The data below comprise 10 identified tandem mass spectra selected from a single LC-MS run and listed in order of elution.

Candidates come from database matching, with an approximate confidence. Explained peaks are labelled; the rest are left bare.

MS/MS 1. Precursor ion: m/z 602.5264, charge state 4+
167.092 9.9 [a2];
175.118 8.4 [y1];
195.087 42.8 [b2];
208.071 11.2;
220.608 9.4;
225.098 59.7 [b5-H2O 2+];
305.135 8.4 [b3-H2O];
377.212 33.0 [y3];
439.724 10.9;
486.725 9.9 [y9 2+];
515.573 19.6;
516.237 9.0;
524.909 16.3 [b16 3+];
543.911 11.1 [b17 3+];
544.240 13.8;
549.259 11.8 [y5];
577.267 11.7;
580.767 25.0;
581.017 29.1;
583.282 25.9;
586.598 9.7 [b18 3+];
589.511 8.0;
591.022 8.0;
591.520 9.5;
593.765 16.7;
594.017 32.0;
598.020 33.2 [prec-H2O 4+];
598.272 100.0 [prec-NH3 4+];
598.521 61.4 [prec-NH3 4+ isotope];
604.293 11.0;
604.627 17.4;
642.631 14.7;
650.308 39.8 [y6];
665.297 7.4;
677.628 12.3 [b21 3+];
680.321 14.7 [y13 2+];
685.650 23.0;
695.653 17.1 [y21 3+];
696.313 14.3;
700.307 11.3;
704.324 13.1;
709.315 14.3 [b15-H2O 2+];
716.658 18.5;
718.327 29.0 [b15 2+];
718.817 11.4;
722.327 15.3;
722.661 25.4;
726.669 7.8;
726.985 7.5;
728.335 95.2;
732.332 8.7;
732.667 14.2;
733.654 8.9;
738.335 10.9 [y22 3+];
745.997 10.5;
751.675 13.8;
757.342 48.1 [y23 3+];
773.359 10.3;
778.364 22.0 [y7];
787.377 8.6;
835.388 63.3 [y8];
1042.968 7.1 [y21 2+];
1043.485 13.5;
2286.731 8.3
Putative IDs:
* HGQSGSSGHGRQGTTHGQTGDTTR	90%
Calculated monoisotopic mass: 2406.0769 Da; Matched intensity: 52%

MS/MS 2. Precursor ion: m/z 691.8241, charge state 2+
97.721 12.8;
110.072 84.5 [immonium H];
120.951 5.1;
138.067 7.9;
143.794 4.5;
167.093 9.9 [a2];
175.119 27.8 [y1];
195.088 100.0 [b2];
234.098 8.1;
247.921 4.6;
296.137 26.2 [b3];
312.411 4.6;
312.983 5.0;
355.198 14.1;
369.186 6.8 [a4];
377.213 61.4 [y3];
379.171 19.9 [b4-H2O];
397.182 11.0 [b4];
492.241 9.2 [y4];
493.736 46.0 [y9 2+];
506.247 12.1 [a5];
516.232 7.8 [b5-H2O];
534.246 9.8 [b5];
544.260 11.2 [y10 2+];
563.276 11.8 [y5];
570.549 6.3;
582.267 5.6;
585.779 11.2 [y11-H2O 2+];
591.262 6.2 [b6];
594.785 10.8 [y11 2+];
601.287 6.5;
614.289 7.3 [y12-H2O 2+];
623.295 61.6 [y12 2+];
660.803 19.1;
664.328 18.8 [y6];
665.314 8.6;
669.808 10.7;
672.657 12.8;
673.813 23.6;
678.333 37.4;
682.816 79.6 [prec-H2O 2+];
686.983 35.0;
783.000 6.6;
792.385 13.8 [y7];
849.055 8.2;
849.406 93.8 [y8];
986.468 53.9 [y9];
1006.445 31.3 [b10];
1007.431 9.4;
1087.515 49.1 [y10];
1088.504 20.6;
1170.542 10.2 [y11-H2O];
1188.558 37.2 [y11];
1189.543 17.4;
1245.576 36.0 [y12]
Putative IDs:
* HGTTHGQTADTTR	99%
Calculated monoisotopic mass: 1381.6335 Da; Matched intensity: 77%

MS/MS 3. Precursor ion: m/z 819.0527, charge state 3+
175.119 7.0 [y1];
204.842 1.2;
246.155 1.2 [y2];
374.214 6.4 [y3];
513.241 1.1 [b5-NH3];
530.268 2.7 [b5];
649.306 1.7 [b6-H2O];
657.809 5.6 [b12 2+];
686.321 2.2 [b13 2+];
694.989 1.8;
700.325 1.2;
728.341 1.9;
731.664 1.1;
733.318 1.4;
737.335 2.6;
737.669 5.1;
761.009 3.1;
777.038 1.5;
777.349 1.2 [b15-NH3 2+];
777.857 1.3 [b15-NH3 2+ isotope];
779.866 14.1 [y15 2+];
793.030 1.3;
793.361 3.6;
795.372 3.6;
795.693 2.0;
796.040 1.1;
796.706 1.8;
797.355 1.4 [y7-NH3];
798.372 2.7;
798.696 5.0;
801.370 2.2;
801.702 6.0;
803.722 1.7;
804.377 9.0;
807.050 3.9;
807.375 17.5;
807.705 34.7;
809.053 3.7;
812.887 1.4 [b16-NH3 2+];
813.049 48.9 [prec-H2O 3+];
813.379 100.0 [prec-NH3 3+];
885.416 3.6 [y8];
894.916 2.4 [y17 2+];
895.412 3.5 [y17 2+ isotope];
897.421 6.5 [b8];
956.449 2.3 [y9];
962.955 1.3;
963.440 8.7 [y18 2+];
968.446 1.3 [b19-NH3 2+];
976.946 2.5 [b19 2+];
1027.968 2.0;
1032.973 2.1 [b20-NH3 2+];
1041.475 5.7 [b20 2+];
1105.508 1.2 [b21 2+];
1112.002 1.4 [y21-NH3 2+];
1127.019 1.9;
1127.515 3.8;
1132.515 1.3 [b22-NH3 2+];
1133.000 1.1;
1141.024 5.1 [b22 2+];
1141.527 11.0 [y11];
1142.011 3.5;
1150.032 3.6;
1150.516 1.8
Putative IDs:
* QSGTRHTESSSRGQAASSHEQAR	99%
Calculated monoisotopic mass: 2454.1344 Da; Matched intensity: 65%

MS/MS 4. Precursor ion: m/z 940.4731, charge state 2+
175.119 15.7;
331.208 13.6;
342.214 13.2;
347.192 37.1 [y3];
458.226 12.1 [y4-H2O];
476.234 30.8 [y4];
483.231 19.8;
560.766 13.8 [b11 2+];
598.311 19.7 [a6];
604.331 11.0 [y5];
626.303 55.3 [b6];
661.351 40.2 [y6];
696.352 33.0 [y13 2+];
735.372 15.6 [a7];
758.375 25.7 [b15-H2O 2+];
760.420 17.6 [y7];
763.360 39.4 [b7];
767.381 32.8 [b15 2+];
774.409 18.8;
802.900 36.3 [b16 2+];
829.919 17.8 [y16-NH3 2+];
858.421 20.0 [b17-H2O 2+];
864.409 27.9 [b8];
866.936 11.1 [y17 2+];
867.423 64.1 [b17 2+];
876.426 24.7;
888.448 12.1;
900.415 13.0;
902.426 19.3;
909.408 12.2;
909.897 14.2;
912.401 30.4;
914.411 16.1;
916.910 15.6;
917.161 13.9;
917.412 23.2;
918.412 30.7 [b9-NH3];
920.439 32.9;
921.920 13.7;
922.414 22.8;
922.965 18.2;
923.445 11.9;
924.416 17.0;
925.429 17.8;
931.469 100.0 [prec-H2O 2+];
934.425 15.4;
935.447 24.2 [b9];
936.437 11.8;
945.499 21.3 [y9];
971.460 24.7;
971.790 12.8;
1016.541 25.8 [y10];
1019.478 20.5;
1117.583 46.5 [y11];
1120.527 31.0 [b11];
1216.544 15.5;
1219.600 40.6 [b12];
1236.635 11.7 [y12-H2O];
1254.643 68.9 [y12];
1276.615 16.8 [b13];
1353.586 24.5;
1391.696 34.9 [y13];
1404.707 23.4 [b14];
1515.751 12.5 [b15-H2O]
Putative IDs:
* FGQGVHHTAGQVGKEAEK	99%
Calculated monoisotopic mass: 1878.9337 Da; Matched intensity: 66%

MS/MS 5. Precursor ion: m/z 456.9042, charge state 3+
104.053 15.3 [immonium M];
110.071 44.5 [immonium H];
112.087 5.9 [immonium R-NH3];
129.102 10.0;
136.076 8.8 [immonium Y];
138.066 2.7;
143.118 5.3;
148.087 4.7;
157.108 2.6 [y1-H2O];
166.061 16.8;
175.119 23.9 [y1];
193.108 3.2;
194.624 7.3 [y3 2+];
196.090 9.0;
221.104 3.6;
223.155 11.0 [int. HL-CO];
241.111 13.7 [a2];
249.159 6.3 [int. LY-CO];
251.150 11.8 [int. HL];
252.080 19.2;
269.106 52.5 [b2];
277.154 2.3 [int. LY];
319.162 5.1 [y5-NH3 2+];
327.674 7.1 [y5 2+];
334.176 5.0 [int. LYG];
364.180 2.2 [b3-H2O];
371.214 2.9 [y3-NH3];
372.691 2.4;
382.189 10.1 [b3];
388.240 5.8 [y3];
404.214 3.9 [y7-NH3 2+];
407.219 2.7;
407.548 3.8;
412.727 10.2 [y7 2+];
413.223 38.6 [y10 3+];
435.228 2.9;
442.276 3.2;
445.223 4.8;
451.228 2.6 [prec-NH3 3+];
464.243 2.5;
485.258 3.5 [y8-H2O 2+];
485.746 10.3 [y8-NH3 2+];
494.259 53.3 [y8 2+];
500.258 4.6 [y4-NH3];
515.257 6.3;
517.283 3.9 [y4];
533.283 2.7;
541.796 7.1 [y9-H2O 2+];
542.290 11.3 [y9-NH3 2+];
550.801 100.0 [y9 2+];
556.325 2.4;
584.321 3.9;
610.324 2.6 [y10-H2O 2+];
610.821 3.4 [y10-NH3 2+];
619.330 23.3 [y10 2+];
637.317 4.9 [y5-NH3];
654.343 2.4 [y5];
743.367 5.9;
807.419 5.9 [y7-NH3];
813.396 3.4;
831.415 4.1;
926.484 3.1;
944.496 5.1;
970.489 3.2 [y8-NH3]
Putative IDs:
* MHLYGLHEGRR	99%
Calculated monoisotopic mass: 1367.6881 Da; Matched intensity: 80%

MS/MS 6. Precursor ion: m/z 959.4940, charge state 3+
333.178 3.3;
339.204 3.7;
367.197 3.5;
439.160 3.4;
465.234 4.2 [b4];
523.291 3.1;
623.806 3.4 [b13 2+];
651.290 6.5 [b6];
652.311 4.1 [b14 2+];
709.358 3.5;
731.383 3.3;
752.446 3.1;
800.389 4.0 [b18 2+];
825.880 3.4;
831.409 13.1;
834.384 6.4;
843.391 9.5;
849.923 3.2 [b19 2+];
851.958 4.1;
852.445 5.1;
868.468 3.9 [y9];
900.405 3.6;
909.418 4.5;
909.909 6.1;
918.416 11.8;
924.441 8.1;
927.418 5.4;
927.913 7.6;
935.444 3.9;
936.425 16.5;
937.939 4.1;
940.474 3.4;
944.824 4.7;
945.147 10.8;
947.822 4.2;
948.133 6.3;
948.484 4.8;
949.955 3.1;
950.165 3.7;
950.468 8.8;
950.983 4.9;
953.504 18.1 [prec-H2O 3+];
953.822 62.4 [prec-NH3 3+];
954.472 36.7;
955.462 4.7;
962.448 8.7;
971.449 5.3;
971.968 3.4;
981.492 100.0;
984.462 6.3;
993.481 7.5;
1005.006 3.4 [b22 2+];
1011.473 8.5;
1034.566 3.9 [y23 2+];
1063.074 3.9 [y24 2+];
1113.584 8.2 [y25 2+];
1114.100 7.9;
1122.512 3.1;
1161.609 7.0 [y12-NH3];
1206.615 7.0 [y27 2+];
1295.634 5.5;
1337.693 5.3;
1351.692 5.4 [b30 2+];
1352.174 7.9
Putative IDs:
* HGNRGETGPSGPVGPAGAVGPRGPSGPQGIR	90%
Calculated monoisotopic mass: 2875.4550 Da; Matched intensity: 27%

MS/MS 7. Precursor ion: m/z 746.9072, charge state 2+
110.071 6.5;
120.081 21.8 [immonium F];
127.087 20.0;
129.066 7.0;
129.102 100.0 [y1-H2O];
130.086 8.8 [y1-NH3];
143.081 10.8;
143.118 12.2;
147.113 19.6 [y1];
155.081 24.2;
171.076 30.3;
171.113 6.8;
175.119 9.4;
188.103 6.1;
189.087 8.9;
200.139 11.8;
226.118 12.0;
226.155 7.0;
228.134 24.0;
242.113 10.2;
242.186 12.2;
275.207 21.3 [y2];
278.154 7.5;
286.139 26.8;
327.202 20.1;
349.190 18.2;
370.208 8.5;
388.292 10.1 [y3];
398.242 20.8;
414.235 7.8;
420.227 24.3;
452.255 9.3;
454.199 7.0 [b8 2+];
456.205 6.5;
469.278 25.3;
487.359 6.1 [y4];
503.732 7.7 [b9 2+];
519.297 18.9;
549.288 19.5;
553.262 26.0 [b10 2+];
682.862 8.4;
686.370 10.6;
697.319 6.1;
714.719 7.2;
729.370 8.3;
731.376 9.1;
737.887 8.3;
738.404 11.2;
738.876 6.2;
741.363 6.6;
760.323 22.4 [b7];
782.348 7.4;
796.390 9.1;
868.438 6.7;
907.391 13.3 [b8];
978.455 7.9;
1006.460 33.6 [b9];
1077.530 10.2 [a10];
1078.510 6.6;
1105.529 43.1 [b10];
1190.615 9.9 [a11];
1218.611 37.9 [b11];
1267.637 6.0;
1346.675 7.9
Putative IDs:
* RTGSENDFVVLKK	99%
Calculated monoisotopic mass: 1491.8045 Da; Matched intensity: 41%

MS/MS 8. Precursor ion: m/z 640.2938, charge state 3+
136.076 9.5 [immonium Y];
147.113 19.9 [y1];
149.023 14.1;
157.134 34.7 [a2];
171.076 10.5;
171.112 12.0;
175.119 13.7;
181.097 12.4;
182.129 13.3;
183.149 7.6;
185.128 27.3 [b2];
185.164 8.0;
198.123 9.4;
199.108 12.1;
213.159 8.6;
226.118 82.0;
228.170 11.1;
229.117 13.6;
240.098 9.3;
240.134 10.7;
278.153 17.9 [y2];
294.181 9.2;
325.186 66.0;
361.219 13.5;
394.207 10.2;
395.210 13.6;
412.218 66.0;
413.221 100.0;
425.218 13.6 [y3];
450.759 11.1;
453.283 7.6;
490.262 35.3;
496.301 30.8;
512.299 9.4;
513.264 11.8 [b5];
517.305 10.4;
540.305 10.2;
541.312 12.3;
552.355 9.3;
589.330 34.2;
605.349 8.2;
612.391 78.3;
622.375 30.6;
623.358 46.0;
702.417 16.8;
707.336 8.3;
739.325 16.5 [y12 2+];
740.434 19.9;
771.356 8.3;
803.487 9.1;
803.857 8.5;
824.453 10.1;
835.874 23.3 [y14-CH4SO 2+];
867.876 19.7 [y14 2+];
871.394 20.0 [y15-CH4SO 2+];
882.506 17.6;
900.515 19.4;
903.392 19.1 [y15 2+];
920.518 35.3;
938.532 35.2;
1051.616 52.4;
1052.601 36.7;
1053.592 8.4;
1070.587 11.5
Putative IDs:
* LAEQAERYEDM(ox)AAFMK	90%
Calculated monoisotopic mass: 1917.8601 Da; Matched intensity: 17%

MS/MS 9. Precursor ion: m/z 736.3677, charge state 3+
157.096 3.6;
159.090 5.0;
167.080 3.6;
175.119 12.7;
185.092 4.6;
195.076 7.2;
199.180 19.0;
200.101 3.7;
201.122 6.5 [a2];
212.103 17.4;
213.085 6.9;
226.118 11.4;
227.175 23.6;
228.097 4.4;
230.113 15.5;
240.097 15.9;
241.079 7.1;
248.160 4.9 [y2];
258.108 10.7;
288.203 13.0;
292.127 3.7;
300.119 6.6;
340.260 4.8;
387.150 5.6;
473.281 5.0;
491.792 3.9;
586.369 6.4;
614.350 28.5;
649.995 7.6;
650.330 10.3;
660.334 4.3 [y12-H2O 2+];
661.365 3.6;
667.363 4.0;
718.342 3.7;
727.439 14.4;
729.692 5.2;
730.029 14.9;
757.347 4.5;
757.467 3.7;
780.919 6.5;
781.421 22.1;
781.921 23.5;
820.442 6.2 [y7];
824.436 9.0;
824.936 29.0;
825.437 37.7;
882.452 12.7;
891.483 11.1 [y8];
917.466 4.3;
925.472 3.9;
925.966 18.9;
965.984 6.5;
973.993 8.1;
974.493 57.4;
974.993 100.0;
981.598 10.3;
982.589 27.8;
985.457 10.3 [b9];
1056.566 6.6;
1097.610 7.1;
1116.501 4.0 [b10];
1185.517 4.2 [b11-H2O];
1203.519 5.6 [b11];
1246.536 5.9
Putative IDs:
* LDGGRLEEDMSLADKDLTTK	90%
Calculated monoisotopic mass: 2206.0787 Da; Matched intensity: 7%

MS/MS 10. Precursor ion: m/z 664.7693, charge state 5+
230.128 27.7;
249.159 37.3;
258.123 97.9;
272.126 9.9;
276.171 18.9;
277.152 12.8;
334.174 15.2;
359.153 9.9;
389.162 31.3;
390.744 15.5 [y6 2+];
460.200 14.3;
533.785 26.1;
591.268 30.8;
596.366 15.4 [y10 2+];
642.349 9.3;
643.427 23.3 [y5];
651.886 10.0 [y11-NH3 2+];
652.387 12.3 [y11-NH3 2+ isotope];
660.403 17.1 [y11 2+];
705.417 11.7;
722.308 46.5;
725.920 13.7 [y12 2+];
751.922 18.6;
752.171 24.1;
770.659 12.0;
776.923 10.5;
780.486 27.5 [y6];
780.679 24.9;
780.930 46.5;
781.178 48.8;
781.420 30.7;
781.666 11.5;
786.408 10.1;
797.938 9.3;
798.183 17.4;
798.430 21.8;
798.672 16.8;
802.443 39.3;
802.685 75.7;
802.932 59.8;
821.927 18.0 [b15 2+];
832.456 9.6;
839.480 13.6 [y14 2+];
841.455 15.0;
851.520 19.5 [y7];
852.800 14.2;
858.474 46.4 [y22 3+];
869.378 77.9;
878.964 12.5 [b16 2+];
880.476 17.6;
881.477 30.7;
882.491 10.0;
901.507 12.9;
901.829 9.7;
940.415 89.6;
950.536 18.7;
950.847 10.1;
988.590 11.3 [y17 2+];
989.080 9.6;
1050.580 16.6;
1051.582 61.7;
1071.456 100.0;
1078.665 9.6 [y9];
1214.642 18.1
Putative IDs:
* LSDGVFKPDTFHGLKNLMQLNLAHNILRK	90%
Calculated monoisotopic mass: 3318.8023 Da; Matched intensity: 16%

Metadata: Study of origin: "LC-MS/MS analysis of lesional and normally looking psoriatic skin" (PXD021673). This sample is of Homo sapiens origin. Label-free proteomics of skin biopsies comparing lesional and normally looking (uninvolved) skin of plaque psoriasis patients with skin of healthy volunteers. Each patient gave a paired lesional and uninvolved biopsy; volunteers gave one biopsy each (5 per group). Differentially expressed proteins were examined for metabolic changes and estrogen-responsive proteins. Experimental condition: material: healthy skin; clinical group: healthy volunteer. Digest: trypsin. Acquisition details: instrument Q Exactive, fragmentation HCD.